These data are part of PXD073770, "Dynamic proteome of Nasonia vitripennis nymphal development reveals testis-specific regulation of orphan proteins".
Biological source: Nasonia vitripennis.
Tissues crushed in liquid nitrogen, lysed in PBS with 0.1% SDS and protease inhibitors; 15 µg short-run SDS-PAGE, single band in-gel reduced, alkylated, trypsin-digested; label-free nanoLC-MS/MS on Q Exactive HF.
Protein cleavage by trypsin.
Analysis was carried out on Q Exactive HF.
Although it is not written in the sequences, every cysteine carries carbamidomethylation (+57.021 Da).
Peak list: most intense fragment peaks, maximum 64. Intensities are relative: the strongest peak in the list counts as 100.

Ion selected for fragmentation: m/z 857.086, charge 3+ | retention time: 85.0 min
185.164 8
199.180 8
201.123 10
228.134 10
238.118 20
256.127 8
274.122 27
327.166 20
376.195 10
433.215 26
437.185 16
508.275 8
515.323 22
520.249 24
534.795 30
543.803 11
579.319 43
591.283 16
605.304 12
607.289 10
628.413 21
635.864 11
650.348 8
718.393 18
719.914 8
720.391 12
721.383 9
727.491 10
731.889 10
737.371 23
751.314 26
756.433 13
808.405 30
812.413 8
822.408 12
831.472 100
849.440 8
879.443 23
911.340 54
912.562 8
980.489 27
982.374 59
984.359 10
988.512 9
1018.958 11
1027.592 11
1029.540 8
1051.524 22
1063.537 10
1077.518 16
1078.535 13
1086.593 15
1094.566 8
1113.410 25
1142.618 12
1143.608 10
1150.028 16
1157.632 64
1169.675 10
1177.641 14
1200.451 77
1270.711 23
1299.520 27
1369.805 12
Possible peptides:
#1 RSVFDLLPSAALVSMACCASGSNR 99%
Intensity explained: 60% | Bonds covered: 16 of 23 | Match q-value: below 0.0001 | Neutral mass: 2568.236 Da | Order not fixed by the main ion series: R1-D5, P8-S9, S22-R24
What each peak is:
185.164 8 none
199.180 8 none
201.123 10 none
228.134 10 none
238.118 20 internal-PSA-H2O
256.127 8 internal-PSA
274.122 27 none
327.166 20 internal-PSAA
376.195 10 y3
433.215 26 y4
437.185 16 none
508.275 8 b9²⁺
515.323 22 none
520.249 24 y5
534.795 30 b10-H2O²⁺
543.803 11 b10²⁺
579.319 43 b11²⁺
591.283 16 y6
605.304 12 b5
607.289 10 none
628.413 21 none
635.864 11 b12²⁺
650.348 8 none
718.393 18 b6
719.914 8 b14-H2O²⁺
720.391 12 b14-NH3²⁺
721.383 9 none
727.491 10 none
731.889 10 none
737.371 23 none
751.314 26 y7
756.433 13 none
808.405 30 none
812.413 8 none
822.408 12 none
831.472 100 b7
849.440 8 none
879.443 23 none
911.340 54 y8
912.562 8 none
980.489 27 none
982.374 59 y9
984.359 10 none
988.512 9 none
1018.958 11 none
1027.592 11 none
1029.540 8 none
1051.524 22 none
1063.537 10 none
1077.518 16 none
1078.535 13 none
1086.593 15 b10
1094.566 8 none
1113.410 25 y10
1142.618 12 none
1143.608 10 none
1150.028 16 none
1157.632 64 b11
1169.675 10 none
1177.641 14 none
1200.451 77 y11
1270.711 23 b12
1299.520 27 y12
1369.805 12 b13